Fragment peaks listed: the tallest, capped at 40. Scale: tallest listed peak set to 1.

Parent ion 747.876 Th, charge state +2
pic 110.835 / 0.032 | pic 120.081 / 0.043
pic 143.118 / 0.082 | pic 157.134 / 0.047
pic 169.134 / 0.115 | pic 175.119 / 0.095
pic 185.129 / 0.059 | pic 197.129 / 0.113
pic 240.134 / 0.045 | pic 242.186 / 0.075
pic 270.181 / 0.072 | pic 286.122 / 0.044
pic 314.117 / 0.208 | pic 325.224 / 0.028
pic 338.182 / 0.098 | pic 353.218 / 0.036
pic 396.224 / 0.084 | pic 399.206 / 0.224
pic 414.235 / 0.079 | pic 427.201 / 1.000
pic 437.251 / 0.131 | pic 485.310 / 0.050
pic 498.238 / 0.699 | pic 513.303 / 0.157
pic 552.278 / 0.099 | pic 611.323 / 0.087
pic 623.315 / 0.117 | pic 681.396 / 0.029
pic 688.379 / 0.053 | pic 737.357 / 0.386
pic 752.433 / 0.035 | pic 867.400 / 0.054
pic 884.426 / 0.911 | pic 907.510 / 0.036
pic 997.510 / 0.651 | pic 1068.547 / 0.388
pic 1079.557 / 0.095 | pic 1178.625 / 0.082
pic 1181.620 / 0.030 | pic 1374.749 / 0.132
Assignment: C(pyrocam)GLLALFNADVYR (0.70)
Neutral mass: 1493.737 Da
Fragment annotation:
120.081,imm(F)
157.134,internal LA-CO
175.119,y1
185.129,internal LA
286.122,a3
314.117,b3
338.182,y2
399.206,a4
427.201,b4
437.251,y3
498.238,b5
552.278,y4
611.323,b6
623.315,y5
737.357,y6
867.400,y7-NH3
884.426,y7
997.510,y8
1068.547,y9

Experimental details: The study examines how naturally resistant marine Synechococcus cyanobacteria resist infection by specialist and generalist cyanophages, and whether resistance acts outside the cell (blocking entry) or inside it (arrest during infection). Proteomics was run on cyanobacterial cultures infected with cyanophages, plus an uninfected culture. Cleavage enzyme: trypsin. These are HCD spectra acquired on Q Exactive.